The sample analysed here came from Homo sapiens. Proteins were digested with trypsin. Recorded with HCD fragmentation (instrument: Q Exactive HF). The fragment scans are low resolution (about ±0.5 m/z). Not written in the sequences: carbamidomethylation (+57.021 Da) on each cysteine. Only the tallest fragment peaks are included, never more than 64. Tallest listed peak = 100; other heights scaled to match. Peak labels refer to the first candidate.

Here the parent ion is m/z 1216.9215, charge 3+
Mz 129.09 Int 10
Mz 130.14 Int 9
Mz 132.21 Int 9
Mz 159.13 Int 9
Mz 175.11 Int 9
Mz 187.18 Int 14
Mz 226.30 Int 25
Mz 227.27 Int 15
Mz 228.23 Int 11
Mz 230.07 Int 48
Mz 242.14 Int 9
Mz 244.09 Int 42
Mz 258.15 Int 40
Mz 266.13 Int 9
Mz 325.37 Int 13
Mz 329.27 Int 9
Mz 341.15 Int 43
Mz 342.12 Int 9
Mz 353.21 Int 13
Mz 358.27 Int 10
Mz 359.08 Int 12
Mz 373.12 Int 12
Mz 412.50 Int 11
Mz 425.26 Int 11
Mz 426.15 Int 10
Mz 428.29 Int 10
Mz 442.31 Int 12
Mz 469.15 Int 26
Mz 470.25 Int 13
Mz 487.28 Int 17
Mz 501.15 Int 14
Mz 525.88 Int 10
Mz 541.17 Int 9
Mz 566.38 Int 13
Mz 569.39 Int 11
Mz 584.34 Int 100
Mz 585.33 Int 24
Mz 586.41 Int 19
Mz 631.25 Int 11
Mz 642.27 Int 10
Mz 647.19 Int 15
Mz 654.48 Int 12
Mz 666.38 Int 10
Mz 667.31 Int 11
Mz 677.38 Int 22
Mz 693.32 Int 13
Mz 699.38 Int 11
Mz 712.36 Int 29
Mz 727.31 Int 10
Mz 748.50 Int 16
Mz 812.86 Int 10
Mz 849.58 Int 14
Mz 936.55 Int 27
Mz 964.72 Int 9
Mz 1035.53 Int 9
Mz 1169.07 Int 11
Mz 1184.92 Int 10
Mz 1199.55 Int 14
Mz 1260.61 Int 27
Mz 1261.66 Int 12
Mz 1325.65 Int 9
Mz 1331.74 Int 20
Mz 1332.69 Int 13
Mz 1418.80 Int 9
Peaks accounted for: 373.12 y3 +EPK | 187.18 y3(2+) | 584.34 y6 +PGG | 712.36 y7 +K | 849.58 y8 +H | 425.26 y8(2+) | 936.55 y9 +S | 1035.53 y10 +V | 1260.61 y12 +PQ | 1331.74 y13 +A | 666.38 y13(2+) | 1418.80 y27(2+) | 258.15 b2 +AW | 359.08 b3 +T | 699.38 b6 +QVL | 129.09 y1-H2O | 341.15 b3-H2O | 230.07 a2 | 487.28 y5 or b4 | 159.13 imm. W | 585.33 y6 M+1 | 1261.66 y12 M+1 | 1332.69 y13 M+1
Hits: {"AWTQVLLGQAEDKAEVDMDTDAPQVSHKPGGEPK picked at isotope +1": "80%"}
Neutral mass: 3647.743 Da (M+1 peak)